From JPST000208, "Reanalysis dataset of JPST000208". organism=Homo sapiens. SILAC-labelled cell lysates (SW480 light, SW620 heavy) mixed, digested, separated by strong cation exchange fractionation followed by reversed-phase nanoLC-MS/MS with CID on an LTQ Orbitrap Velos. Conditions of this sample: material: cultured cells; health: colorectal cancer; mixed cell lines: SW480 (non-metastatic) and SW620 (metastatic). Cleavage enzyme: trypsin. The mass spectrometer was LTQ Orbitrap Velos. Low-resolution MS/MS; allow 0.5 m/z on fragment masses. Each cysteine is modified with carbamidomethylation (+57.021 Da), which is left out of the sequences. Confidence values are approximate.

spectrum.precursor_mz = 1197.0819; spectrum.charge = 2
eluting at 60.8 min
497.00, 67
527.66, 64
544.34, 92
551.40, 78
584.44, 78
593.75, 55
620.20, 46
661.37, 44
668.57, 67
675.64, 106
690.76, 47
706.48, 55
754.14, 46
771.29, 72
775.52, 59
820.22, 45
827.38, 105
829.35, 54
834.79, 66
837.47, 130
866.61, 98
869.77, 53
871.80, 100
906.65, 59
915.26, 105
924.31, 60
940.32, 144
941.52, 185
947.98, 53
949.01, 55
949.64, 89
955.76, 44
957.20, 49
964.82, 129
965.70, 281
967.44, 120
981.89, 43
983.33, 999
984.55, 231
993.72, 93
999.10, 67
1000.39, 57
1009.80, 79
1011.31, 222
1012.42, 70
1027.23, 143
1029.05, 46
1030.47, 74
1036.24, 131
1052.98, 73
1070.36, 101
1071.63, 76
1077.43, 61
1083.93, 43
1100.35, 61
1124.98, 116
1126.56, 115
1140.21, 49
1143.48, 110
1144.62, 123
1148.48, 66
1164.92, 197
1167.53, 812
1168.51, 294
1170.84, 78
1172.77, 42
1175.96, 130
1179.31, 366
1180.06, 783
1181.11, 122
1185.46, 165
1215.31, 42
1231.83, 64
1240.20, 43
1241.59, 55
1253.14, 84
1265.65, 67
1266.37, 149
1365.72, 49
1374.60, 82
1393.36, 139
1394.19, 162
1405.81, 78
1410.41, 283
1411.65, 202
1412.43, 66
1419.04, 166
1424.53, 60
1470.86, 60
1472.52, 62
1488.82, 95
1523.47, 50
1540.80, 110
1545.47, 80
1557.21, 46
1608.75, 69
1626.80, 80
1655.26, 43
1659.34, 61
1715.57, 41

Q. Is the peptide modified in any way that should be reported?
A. Nope.

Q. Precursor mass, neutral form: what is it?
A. 2392.149 Da, which is the difference m/z − 1.00728 multiplied by 2.

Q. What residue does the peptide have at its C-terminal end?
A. R = arginine.

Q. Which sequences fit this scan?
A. NIIGYFEQKDSDNYRVFER
How sure: very strong

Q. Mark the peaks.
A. 544.34 (b5-NH3+), 820.22 (b7-NH3+), 837.47 (b7+), 983.33 (y7+), 1027.23 (y16++), 1185.46 (y9+)

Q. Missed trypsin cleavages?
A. Missed cleavages: 2; C-terminal to K9 and R15.

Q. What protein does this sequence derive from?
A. Endoplasmic reticulum resident protein 44 (ERP44, Q9BS26), residues 162 to 180.

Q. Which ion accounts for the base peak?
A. It is y7+ at m/z 983.33: the last 7 residues (NYRVFER), charge 1+.

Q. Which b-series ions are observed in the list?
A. b7.